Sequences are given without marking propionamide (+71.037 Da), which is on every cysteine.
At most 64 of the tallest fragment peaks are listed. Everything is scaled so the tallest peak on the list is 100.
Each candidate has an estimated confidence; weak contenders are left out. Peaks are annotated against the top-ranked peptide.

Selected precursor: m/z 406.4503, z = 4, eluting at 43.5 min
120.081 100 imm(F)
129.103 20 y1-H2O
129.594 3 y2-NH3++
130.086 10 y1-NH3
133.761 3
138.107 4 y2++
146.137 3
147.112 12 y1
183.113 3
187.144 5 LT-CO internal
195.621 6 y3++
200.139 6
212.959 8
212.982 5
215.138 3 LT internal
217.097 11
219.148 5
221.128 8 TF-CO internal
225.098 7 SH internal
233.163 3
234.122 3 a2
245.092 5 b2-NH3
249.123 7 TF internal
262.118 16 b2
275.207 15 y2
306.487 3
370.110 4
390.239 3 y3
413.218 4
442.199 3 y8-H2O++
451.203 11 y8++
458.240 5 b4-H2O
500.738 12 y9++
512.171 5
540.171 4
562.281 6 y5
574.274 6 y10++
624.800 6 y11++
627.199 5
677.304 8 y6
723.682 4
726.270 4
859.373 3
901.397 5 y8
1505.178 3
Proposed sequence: FNLTFVSHDGDDKK
P(correct): 99%
Modifications: none | Mass error: -0.9 ppm | Matched intensity: 77% | Cleavages seen: 10 of 13 | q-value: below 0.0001 | Protein: Threonine--tRNA ligase 1, cytoplasmic (TARS1, Q3ZBV8) | Location: 571-584 | Protein's organism: Bos taurus | Residues the ladder does not order: F1-N2, S7-H8, G10-D11

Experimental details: The origin of the sample is Bos taurus. Conditions of this sample: strain: German Holstein; material: kidney cortex and medulla; medium: total mixed ration, 15% crude protein. Enzyme used for proteolysis: trypsin. Measured on Q Exactive HF.